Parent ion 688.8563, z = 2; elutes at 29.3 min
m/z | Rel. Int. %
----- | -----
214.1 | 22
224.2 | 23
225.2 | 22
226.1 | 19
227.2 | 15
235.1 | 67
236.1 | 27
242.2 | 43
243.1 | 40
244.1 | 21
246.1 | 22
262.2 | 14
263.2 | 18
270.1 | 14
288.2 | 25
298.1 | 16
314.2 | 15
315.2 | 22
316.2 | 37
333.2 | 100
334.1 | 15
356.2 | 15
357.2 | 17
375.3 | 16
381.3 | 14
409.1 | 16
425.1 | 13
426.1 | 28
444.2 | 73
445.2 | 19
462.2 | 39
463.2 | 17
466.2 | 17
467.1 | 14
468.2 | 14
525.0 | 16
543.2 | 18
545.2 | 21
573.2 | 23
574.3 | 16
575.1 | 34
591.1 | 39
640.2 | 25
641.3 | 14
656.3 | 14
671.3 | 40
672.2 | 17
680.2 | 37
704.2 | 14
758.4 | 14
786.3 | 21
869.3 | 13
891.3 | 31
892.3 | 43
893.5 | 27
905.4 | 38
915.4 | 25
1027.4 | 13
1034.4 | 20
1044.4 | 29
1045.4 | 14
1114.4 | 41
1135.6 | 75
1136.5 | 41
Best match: KLTESNIEEWK (prob. 99%)
Modifications: none
Error: -0.2 ppm
Cleavages seen: 6 of 10
Neutral mass: 1375.698 Da
Stretches of unproven order: K1-L2, S5-I7, W10-K11
Explained peaks: 214.1 a2; 224.2 b2-H2O; 242.2 b2; 315.2 a3; 333.2 y2; 462.2 y3; 573.2 y4-H2O; 591.1 y4; 656.3 b6-NH3; 680.2 prec-H2O 2+; 758.4 a7; 786.3 b7; 905.4 y7; 915.4 b8; 1027.4 b9-NH3; 1034.4 y8; 1044.4 b9; 1045.4 b9 iso1; 1135.6 y9; 1136.5 y9 iso1

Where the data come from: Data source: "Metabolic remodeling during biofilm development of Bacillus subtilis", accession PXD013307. Sample origin: Bacillus subtilis subsp. subtilis NCIB 3610 = ATCC 6051 = DSM 10. The sample: strain: NCIB 3610; material: pellicle biofilm cells; time: 28 h. The peptides come from proteins digested with trypsin. Dissociation method: HCD. The fragment scans are low resolution (about ±0.5 m/z).